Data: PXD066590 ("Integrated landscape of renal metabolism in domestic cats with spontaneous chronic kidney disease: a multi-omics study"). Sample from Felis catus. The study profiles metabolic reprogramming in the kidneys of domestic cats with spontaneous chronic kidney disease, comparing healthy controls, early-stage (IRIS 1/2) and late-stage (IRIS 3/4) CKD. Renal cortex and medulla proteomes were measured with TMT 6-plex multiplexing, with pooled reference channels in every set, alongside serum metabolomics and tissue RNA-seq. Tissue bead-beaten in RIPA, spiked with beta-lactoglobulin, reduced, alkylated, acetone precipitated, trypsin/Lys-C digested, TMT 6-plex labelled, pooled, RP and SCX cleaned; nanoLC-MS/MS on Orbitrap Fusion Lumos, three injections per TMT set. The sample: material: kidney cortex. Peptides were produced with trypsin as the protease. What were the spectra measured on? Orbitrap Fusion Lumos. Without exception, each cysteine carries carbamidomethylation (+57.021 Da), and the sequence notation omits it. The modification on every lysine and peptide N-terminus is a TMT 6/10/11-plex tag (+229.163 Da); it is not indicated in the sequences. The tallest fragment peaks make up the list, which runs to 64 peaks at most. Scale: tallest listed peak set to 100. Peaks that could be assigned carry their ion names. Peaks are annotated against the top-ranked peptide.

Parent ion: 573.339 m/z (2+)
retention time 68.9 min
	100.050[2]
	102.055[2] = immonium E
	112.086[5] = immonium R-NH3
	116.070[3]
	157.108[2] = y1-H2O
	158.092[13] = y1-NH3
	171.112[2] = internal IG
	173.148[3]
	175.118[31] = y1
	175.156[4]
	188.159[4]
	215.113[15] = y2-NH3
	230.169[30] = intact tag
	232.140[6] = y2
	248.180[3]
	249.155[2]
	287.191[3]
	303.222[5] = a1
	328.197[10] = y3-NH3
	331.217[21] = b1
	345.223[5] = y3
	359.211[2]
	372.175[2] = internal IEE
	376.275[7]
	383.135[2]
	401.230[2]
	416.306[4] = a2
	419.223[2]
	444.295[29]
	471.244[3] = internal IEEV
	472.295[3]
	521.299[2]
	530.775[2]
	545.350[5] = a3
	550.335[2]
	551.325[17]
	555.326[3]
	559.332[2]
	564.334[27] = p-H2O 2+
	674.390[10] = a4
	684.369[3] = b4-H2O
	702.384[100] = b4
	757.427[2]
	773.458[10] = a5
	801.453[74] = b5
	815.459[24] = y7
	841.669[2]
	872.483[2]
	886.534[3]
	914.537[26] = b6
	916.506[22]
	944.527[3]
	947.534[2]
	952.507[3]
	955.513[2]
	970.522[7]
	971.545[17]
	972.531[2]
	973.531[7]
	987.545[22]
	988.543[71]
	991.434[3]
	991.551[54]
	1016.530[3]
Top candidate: TIEEVIGR, probability 99%
Modifications: only the fixed ones
Molecular formula: C47[13C]4H89N12[15N]O16
Calculated monoisotopic mass: 1144.6655 Da
Intensity explained: 58%
Backbone bonds with an ion: 5 of 7
Taxon: Felis catus
Residues the ladder does not order: I2-E4